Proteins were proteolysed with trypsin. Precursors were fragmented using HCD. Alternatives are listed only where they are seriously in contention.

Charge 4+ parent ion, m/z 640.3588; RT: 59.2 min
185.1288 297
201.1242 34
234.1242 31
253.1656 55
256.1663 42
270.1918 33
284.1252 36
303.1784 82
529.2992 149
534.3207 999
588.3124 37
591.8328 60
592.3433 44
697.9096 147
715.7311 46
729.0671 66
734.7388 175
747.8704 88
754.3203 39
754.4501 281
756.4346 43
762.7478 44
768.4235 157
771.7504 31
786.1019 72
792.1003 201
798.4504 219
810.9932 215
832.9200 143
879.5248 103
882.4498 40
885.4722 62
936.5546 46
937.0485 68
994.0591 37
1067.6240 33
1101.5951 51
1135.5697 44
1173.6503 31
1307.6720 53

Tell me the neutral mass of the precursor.
2557.406 Da, where the mass equals 4 times (m/z − 1.00728).

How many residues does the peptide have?
Residues: 25.

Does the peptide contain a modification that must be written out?
No, none to report.

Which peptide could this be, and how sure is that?
ALATGGTDNHLLLVDLRPIGVEGAR (high)

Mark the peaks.
y3 303.1784
y6 588.3124
y8 798.4504
y10 1067.6240
y10++ 534.3207
y11++ 591.8328
y13++ 697.9096
y14++ 754.4501
y15++ 810.9932
y16++ 879.5248
y17++ 936.5546
y18++ 994.0591
y20+++ 715.7311
y21++ 1101.5951
y21+++ 734.7388
y22+++ 768.4235
y23+++ 792.1003
b2 185.1288
b3 256.1663
b23+++ 771.7504
internal LR 270.1918
y17++ iso1 937.0485

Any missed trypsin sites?
There are none.

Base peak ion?
Identity of m/z 534.3207: y10++ - the last 10 residues (LRPIGVEGAR), charge 2+.

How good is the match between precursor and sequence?
The deviation from the calculated m/z of 640.3567 is +3.3 ppm.

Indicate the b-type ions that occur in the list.
b2, b3 and b23.